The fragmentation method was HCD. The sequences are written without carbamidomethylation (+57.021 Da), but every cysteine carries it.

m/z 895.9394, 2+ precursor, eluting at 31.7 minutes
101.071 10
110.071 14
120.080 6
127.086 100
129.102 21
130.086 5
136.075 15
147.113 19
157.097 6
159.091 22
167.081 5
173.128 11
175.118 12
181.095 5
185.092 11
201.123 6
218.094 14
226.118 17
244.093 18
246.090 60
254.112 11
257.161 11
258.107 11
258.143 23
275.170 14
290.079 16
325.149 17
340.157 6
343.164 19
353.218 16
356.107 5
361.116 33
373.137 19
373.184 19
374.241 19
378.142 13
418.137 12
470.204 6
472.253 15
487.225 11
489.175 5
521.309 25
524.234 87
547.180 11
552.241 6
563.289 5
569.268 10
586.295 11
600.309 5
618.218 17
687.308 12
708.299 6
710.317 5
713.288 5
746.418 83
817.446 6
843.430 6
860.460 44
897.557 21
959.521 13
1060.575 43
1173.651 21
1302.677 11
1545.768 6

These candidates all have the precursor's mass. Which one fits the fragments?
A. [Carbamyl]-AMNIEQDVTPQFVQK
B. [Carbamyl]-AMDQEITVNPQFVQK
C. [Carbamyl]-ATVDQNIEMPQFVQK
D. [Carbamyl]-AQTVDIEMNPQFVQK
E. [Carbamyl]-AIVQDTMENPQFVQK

B. Matched b and y ions by option: 7 for A, 14 for B, 5 for C, 6 for D and 6 for E.

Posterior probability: 99%
Labelled peaks: 101.071 is imm Q; 120.080 is imm F; 129.102 is y1-H2O; 130.086 is y1-NH3; 147.113 is y1; 173.128 is int. TV-CO; 201.123 is int. TV; 218.094 is a2; 226.118 is int. PQ; 244.093 is int. DQ; 246.090 is b2; 257.161 is y2-H2O; 258.107 is int. QE; 258.143 is y2-NH3; 275.170 is y2; 361.116 is b3; 373.137 is int. DQE; 373.184 is int. PQF; 374.241 is y3; 472.253 is int. PQFV; 487.225 is int. NPQF; 489.175 is b4; 521.309 is y4; 600.309 is int. PQFVQ; 618.218 is b5; 713.288 is b6-H2O; 746.418 is y6; 843.430 is y7-NH3; 860.460 is y7; 959.521 is y8; 1060.575 is y9; 1173.651 is y10; 1545.768 is y13